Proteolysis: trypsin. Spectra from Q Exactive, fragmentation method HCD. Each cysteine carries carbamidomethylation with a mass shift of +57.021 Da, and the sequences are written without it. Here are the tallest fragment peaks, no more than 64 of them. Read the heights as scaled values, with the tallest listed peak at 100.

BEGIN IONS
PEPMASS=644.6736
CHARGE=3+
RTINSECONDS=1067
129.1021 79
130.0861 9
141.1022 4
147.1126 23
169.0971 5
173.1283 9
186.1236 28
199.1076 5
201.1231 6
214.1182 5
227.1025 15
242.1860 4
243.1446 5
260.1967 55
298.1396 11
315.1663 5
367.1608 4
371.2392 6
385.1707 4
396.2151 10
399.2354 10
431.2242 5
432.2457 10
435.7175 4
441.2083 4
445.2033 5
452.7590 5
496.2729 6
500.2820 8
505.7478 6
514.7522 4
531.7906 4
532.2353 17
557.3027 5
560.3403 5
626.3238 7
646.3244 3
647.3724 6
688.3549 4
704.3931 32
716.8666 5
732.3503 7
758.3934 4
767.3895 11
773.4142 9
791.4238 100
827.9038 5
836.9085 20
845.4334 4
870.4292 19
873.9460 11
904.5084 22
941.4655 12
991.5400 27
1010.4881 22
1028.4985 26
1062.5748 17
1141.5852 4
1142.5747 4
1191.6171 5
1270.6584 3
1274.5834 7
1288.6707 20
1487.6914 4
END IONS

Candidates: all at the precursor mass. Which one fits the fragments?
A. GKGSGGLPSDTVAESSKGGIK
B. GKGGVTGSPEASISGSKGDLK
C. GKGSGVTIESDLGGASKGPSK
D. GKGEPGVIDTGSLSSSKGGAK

Answer: B, GKGGVTGSPEASISGSKGDLK.

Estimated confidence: 99%
Fragment matches:
* 791.4238 = y8
* 129.1021 = y1-H2O
* 260.1967 = y2
* 704.3931 = y7
* 186.1236 = b2
* 991.5400 = y10
* 1028.4985 = b12
* 147.1126 = y1
* 1010.4881 = b12-H2O
* 904.5084 = y9
* 836.9085 = b19++
* 1288.6707 = y13
* 870.4292 = b10
* 1062.5748 = y11
* 227.1025 = int. PE
* 941.4655 = b11
* 298.1396 = int. PEA
* 873.9460 = y19++
* 767.3895 = y16++
* 396.2151 = y8++
* 432.2457 = y4
* 399.2354 = b5
* 173.1283 = int. VT-CO
* 773.4142 = y8-H2O
* 130.0861 = y1-NH3
* 500.2820 = b6
* 626.3238 = b8-H2O
* 496.2729 = y10++
* 371.2392 = a5
* 505.7478 = b12-H2O++
* 647.3724 = y6
* 201.1231 = int. VT
* 452.7590 = y9++
* 557.3027 = b7
* 243.1446 = b3
* 315.1663 = int. GGVT
* 827.9038 = b19-H2O++
* 716.8666 = y15++
* 560.3403 = y5
* 169.0971 = b2-NH3
* 199.1076 = int. PE-CO
* 214.1182 = int. GGV
* 1191.6171 = y12
* 531.7906 = y11++
* 1141.5852 = b13
* 242.1860 = y2-H2O
* 688.3549 = y14++
* 435.7175 = b10++
* 385.1707 = int. SPEA
* 845.4334 = y18++
* 514.7522 = b12++
* 1270.6584 = y13-H2O